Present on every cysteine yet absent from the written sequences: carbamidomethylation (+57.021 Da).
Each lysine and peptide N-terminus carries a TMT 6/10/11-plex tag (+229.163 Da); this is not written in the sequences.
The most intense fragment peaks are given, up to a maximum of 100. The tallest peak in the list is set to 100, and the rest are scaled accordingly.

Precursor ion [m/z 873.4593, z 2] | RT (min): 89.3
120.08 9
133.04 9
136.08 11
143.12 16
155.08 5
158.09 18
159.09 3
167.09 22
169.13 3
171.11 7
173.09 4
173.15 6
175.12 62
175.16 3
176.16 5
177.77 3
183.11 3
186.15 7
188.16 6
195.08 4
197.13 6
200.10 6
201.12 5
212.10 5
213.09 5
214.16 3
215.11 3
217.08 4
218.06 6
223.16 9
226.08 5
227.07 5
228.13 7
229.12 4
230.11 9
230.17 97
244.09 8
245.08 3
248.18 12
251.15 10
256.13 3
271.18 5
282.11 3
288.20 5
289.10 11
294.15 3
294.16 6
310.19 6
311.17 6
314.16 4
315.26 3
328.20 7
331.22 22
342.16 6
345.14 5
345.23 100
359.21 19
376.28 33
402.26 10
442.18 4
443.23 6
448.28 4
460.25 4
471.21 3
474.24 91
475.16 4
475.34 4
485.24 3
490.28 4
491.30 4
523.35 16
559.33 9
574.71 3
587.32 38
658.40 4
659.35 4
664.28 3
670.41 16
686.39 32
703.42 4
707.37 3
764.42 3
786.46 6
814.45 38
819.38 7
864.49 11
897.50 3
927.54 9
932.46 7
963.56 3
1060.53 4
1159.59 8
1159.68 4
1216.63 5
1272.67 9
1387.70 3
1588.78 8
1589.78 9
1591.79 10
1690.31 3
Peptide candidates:
- EDLVQICGAADGIR (prob. 0.99)
Modifications: only the fixed ones; Mass error: +3.4 ppm; Backbone bonds with an ion: 11 of 13; Protein: Upstream-binding protein 1 (Ubp1, Q811S7); Location: 403-416; Taxon: Mus musculus; Precursor neutral mass: 1744.904 Da
Ions assigned:
| m/z | ion |
|---|---|
| 133.04 | imm. C(cam) |
| 143.12 | internal GI-CO |
| 158.09 | y1-NH3 |
| 171.11 | internal GI |
| 175.12 | y1 |
| 200.10 | internal GAA |
| 201.12 | internal DL-CO |
| 218.06 | internal CG |
| 228.13 | internal VQ |
| 229.12 | internal DL |
| 230.17 | tag ion |
| 244.09 | internal ADG |
| 271.18 | y2-NH3 |
| 288.20 | y2 |
| 289.10 | internal CGA |
| 328.20 | y3-NH3 |
| 331.22 | a1 |
| 345.23 | y3 |
| 359.21 | b1 |
| 443.23 | y4-NH3 |
| 460.25 | y4 |
| 474.24 | b2 |
| 559.33 | a3 |
| 587.32 | b3 |
| 658.40 | a4 |
| 659.35 | y7 |
| 686.39 | b4 |
| 786.46 | a5 |
| 814.45 | b5 |
| 819.38 | y8 |
| 927.54 | b6 |
| 932.46 | y9 |
| 1060.53 | y10 |
| 1159.59 | y11 |
| 1272.67 | y12 |
| 1387.70 | y13 |

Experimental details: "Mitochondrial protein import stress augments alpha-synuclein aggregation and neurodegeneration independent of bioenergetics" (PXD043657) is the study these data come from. Sample from Mus musculus. Conditions of this sample: material: spinal cord, Triton X-100 insoluble fraction; extract: 0.5% Triton X-100 insoluble fraction. Digestion of the proteins employed trypsin. MS/MS acquired on Orbitrap Fusion Lumos.